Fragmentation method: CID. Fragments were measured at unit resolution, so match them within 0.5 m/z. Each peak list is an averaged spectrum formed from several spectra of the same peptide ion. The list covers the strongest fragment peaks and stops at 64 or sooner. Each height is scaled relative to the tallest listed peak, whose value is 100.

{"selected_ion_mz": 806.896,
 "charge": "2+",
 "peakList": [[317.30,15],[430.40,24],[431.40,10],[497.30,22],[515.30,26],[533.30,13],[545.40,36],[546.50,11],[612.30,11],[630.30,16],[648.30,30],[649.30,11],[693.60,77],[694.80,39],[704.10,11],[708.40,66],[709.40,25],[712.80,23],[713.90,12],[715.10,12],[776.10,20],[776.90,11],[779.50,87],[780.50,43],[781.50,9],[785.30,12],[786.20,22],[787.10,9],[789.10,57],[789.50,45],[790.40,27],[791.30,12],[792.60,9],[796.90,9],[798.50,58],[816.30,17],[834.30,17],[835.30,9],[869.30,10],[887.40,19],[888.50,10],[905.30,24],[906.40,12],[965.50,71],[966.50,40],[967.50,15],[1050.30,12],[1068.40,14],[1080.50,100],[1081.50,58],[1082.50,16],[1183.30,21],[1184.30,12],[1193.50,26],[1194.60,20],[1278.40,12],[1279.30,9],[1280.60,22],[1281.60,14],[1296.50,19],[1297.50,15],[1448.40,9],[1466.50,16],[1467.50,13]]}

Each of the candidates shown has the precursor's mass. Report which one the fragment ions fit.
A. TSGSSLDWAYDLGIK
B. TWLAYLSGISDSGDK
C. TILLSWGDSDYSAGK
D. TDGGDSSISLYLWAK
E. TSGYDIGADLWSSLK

Answer: A, TSGSSLDWAYDLGIK. Match counts for b and y ions: 18 for A, 2 for B, 1 for C, 4 for D and 4 for E.

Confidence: very strong, 99%
Peaks accounted for: 317.30 = y3+ | 430.40 = y4+ | 545.40 = y5+ | 708.40 = y6+ | 779.50 = y7+ | 965.50 = y8+ | 1080.50 = y9+ | 1193.50 = y10+ | 1280.60 = y11+ | 712.80 = y13++ | 533.30 = b6+ | 648.30 = b7+ | 834.30 = b8+ | 905.30 = b9+ | 1068.40 = b10+ | 1183.30 = b11+ | 1296.50 = b12+ | 1466.50 = b14+ | 515.30 = b6-H2O+ | 630.30 = b7-H2O+ | 816.30 = b8-H2O+ | 887.40 = b9-H2O+ | 1050.30 = b10-H2O+ | 546.50 = y5+ 13C | 649.30 = b7+ 13C | 709.40 = y6+ 13C | 780.50 = y7+ 13C | 835.30 = b8+ 13C | 888.50 = b9-H2O+ 13C | 906.40 = b9+ 13C | 966.50 = y8+ 13C | 1081.50 = y9+ 13C | 1184.30 = b11+ 13C | 1194.60 = y10+ 13C | 1281.60 = y11+ 13C | 1297.50 = b12+ 13C | 1467.50 = b14+ 13C